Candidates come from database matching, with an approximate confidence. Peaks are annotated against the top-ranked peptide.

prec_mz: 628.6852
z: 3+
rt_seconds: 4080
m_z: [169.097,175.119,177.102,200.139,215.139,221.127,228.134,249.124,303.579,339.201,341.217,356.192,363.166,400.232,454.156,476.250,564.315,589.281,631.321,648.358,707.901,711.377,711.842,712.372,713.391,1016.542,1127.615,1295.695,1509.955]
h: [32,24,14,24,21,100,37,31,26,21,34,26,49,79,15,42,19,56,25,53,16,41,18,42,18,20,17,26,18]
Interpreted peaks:
internal PA: 169.10
internal NL-CO: 200.14
a2: 221.13
internal NL: 228.13
b2: 249.12
internal PAIG: 339.20
internal NLI: 341.22
b3: 363.17
b4: 476.25
y10^2+: 564.32
y5: 631.32
y12^2+: 648.36
y6-H2O: 712.37
y10: 1127.62
y12: 1295.70
Sequence: TFNLIPAIGLNVHSM[Oxidation]LK - good, 90%
Mods: oxidation on M15; Elemental formula: C86H142N22O23S; Theoretical neutral mass: 1883.0339 Da; Share of listed intensity explained: 58%; Bond coverage: 6 of 16; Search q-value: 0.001; Neutral mass: 1883.034 Da; Residues the ladder does not order: T1-F2, P6-A7, I8-V12, H13-K17

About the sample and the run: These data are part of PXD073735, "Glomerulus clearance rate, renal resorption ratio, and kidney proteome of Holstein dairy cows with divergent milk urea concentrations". Derived from Bos taurus. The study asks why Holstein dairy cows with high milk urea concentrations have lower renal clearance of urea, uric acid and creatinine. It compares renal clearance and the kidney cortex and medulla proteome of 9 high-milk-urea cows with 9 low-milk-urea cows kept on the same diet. Recorded for this sample: strain: German Holstein; material: kidney cortex and medulla; medium: total mixed ration, 15% crude protein. Peptides were generated by digestion with trypsin. Spectrometer: Q Exactive HF.